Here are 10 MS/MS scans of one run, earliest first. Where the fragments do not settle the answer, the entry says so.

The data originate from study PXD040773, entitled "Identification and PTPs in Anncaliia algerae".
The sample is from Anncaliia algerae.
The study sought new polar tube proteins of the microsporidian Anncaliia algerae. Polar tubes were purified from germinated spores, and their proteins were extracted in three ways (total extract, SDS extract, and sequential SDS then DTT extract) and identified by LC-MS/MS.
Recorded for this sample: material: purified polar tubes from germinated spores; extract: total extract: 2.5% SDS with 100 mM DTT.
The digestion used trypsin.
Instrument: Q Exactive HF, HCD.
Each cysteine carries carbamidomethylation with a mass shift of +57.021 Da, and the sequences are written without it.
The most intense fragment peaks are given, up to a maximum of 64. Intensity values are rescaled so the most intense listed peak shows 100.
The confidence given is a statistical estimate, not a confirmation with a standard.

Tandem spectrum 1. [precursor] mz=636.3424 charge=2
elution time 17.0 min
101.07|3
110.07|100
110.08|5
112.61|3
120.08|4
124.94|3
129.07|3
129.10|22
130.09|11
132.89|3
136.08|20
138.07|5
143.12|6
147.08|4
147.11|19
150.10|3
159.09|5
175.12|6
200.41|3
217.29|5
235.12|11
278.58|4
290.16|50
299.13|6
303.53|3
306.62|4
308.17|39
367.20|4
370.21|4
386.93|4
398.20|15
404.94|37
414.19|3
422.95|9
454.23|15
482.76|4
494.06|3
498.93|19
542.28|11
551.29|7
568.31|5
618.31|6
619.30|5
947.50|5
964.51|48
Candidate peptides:
1. GIHPSNVISGYK (0.90)
Monoisotopic mass: 1270.6670 Da | Organism: Anncaliia algerae
Annotation: 147.11 is y1 +K, 367.20 is y3 +GY, 454.23 is y4 +S, 964.51 is y9, 482.76 is y9^2, 551.29 is y10^2 +H, 308.17 is b3 +GIH, 129.10 is y1-H2O, 130.09 is y1-NH3, 542.28 is y10-H2O^2, 290.16 is b3-H2O, 143.12 is a2, 235.12 is HP internal, 299.13 is PSN internal, 398.20 is PSNV internal, 110.07 is immonium H, 136.08 is immonium Y

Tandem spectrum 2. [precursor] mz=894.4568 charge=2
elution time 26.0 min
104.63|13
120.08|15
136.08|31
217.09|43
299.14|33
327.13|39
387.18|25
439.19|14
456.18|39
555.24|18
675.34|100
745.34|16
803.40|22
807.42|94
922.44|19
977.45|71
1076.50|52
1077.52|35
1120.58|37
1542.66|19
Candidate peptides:
1. YYEVIVVDPNHNGIR (0.90)
Monoisotopic mass: 1786.9002 Da | Organism: Anncaliia algerae
Annotation: 807.42 is y7, 922.44 is y8 +D, 1120.58 is y10 +VV, 327.13 is b2 +YY, 456.18 is b3 +E, 555.24 is b4 +V, 299.14 is a2, 136.08 is immonium Y

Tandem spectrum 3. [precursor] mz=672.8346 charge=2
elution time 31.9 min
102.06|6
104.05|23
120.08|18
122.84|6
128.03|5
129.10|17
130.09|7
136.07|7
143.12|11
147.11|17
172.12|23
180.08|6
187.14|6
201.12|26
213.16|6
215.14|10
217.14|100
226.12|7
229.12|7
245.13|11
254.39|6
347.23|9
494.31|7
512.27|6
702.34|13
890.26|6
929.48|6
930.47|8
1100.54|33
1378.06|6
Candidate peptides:
1. MLGGGSSGGFFSLK (0.90)
Monoisotopic mass: 1343.6544 Da | Organism: Anncaliia algerae
Annotation: 147.11 is y1 +K, 347.23 is y3 +SL, 494.31 is y4 +F, 929.48 is y9, 1100.54 is y12 +GGG, 245.13 is b2 +ML, 129.10 is y1-H2O, 130.09 is y1-NH3, 217.14 is a2, 201.12 is SL internal, 104.05 is immonium M, 120.08 is immonium F

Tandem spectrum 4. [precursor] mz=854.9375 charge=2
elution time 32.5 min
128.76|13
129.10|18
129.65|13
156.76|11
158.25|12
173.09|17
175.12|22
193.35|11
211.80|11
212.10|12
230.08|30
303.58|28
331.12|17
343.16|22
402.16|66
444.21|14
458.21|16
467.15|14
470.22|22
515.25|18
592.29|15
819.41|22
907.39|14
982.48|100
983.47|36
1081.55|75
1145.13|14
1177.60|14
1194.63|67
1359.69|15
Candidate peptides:
1. ATNDILVYNICGSIR (0.99)
Monoisotopic mass: 1707.8614 Da | Organism: Anncaliia algerae
Annotation: 175.12 is y1 +R, 592.29 is y5, 819.41 is y7 +NI, 982.48 is y8 +Y, 1081.55 is y9 +V, 1194.63 is y10 +L, 173.09 is b2 +AT, 402.16 is b4 +ND, 515.25 is b5 +I, 1177.60 is y10-NH3, 230.08 is ND internal, 331.12 is TND internal, 343.16 is NDI internal, 444.21 is TNDI internal

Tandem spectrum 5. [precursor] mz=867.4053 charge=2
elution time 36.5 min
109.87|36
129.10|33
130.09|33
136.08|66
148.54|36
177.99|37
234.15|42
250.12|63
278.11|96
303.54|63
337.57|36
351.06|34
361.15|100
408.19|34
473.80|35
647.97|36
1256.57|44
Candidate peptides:
1. NYTVAELTSQMFDSK (0.60)
Annotation: 234.15 is y2 +SK, 1256.57 is y11, 278.11 is b2 +NY, 129.10 is y1-H2O, 130.09 is y1-NH3, 361.15 is b3-H2O, 250.12 is a2, 136.08 is immonium Y

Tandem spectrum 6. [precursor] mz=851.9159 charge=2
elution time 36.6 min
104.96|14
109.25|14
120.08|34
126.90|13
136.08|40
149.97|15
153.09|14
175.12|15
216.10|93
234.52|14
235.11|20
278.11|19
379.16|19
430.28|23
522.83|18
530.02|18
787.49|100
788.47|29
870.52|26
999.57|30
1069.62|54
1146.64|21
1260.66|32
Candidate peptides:
1. TNYNFEM(ox)PFLALAR (0.90)
Monoisotopic mass: 1701.8185 Da | Organism: Anncaliia algerae
Annotation: 175.12 is y1 +R, 430.28 is y4 +ALA, 787.49 is y7 +PFL, 216.10 is b2 +TN, 379.16 is b3 +Y, 870.52 is y8-CH4SO, 999.57 is y9-CH4SO, 1146.64 is y10-CH4SO, 120.08 is immonium F, 136.08 is immonium Y

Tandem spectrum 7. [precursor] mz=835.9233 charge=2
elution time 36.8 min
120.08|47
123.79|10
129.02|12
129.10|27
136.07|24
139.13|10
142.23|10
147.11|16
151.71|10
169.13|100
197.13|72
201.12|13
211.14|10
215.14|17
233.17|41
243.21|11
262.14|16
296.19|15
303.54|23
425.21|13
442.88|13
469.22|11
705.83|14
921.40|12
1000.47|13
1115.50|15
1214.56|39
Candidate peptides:
1. FIPVVDNNFSLYDK (0.99)
Monoisotopic mass: 1669.8352 Da | Organism: Anncaliia algerae
Annotation: 147.11 is y1 +K, 262.14 is y2 +D, 425.21 is y3 +Y, 1000.47 is y8, 1115.50 is y9 +D, 1214.56 is y10 +V, 705.83 is y12^2 +PV, 129.10 is y1-H2O, 233.17 is a2, 296.19 is PVV internal, 120.08 is immonium F, 136.07 is immonium Y

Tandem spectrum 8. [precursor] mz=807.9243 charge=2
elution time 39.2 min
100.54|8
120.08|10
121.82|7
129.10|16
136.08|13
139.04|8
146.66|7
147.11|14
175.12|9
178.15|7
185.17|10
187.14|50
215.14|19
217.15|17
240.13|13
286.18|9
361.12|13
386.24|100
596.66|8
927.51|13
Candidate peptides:
1. TIAECIADELIPAAK (0.90)
Monoisotopic mass: 1613.8335 Da | Organism: Anncaliia algerae
Annotation: 147.11 is y1 +K, 386.24 is y4 +PAA, 927.51 is y9, 215.14 is b2 +TI, 286.18 is b3 +A, 129.10 is y1-H2O, 187.14 is a2, 240.13 is PAA internal, 361.12 is AEC internal

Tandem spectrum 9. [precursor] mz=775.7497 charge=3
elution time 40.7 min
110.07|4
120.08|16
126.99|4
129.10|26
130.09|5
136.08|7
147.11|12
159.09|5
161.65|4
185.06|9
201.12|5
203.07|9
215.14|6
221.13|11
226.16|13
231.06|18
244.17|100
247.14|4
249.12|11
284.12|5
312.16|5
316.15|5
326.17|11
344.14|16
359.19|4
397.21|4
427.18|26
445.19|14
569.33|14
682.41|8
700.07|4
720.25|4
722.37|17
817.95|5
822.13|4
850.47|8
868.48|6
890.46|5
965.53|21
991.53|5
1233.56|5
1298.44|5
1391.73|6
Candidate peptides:
1. DDLTFVSNLNLKPADLPIDPK (0.99)
Monoisotopic mass: 2324.2264 Da | Organism: Anncaliia algerae
Annotation: 147.11 is y1 +K, 244.17 is y2 +P, 359.19 is y3 +D, 569.33 is y5 +PI, 682.41 is y6 +L, 868.48 is y8 +AD, 965.53 is y9 +P, 231.06 is b2 +DD, 344.14 is b3 +L, 445.19 is b4 +T, 129.10 is y1-H2O, 130.09 is y1-NH3, 226.16 is y2-H2O, 850.47 is y8-H2O, 427.18 is b4-H2O, 203.07 is a2, 316.15 is a3, 215.14 is LT internal, 221.13 is TF-CO internal, 247.14 is FV internal, 249.12 is TF internal, 284.12 is PAD internal, 326.17 is DLP internal, 397.21 is PADL internal, 120.08 is immonium F

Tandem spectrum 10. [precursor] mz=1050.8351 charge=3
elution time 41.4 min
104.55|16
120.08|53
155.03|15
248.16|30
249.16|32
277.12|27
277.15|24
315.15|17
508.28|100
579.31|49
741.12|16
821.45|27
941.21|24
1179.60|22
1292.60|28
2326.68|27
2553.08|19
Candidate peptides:
1. YIVYDHGGGTLDVSAFEFGDSVLEAPYTK (0.60)
Annotation: 248.16 is y2 +TK, 508.28 is y4 +PY, 579.31 is y5 +A, 821.45 is y7 +LE, 1179.60 is y11, 277.15 is b2 +YI, 249.16 is a2, 277.12 is FE internal, 120.08 is immonium F